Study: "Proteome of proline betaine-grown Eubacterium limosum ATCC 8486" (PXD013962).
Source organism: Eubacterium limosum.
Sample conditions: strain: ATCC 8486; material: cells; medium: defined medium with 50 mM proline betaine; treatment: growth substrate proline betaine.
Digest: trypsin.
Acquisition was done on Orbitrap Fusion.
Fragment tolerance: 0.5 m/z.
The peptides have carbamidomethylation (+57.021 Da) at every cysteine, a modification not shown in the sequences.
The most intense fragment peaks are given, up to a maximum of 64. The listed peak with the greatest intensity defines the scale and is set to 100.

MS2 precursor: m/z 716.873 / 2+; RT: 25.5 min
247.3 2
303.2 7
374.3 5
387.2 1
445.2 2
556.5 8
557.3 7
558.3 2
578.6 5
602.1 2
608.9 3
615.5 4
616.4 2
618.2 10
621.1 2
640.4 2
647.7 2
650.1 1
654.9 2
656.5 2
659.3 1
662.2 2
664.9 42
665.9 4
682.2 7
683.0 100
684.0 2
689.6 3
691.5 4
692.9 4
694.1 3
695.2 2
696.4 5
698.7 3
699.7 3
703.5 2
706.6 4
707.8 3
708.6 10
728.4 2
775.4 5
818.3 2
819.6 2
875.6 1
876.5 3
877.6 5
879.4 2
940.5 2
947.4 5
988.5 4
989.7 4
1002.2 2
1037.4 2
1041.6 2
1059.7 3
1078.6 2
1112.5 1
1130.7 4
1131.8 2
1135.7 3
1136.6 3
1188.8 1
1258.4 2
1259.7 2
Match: VVVGMATCGIAAGAR (almost certain, 99%)
Modifications: only the fixed ones
Elemental formula: C59H105N19O18S2
Theoretical neutral mass: 1431.7326 Da
Precursor neutral mass: 1431.731 Da
Fragment matches: y3 = 303.2; y4 = 374.3; y5 = 445.2; y7 = 615.5; y7 13C = 616.4; y13 2+ = 618.2; y8 = 775.4; b8 = 818.3; y9 = 876.5; y10 = 947.4; b10 = 988.5; b11 = 1059.7; b12 = 1130.7; b12 13C = 1131.8; y12 = 1135.7